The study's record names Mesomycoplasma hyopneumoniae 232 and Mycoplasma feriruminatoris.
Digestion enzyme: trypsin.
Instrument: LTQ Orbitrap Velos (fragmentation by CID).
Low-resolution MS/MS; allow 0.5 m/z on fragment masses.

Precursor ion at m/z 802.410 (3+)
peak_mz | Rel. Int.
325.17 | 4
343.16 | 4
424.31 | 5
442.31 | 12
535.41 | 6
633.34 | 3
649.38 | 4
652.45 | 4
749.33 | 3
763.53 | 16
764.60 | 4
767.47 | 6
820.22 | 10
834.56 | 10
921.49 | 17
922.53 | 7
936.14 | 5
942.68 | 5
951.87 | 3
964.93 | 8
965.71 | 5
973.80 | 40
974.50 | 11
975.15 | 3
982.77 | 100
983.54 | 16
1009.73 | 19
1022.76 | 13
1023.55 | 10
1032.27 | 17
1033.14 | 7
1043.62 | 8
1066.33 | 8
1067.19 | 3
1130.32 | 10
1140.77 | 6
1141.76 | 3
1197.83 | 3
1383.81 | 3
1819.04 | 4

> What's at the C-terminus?
Lysine [K].

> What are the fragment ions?
y4 (535.41), y5 (649.38), y6 (763.53), y7 (834.56), y8 (921.49), y9 (1022.76), y11^2 (633.34), y14^2 (820.22), y17^2 (982.77), y18^2 (1032.27), b4 (343.16), b5 (442.31), b7 (652.45), b8 (767.47), b11 (1140.77), b12 (1197.83), b13 (1383.81), b18^2 (936.14), b19^2 (1009.73), b20^2 (1066.33), b21^2 (1130.32), y17-H2O^2 (973.80), b5-H2O (424.31), y6 isotope (764.60), y8 isotope (922.53), b11 isotope (1141.76)

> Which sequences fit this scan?
EGGVVPLDPYLGWTSANNFLQK
Posterior probability: 0.99
Runners-up: none

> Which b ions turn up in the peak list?
b4, b5, b7, b8, b11, b12, b13, b18, b19, b20 and b21.